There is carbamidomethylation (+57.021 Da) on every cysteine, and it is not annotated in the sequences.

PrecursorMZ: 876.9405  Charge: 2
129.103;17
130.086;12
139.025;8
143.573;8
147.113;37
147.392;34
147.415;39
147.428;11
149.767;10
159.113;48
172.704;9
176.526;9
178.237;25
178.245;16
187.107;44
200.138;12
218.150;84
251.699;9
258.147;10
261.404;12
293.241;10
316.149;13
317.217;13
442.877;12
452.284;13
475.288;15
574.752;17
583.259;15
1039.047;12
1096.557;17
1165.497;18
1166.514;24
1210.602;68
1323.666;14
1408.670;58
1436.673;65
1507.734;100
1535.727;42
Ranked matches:
- SVENLNATENAISAVAK with a sodium ion in place of a proton (+21.982 Da) (unlocalised) (confidence 0.90)
Annotated peaks: [(147.113, "y1"), (218.150, "y2"), (317.217, "y3"), (475.288, "y5"), (1096.557, "y11"), (1210.602, "y12"), (187.107, "b2"), (316.149, "b3"), (1165.497, "b11"), (1436.673, "b14"), (1535.727, "b15"), (129.103, "y1-H2O"), (130.086, "y1-NH3"), (200.138, "y2-H2O"), (159.113, "a2"), (1408.670, "a14"), (1507.734, "a15"), (258.147, "int. SAV")]

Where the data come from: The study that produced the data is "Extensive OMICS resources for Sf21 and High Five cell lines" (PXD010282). Species listed for the study: Spodoptera frugiperda and Trichoplusia ni. Experimental condition: strain: High Five; material: cells; extract: tryptic peptides, high pH reversed-phase prefractionated; method: MaxQuant Andromeda peak list, HCD FTMS. Digestion enzyme: trypsin. Note that fragments of known charge are reported as if singly charged.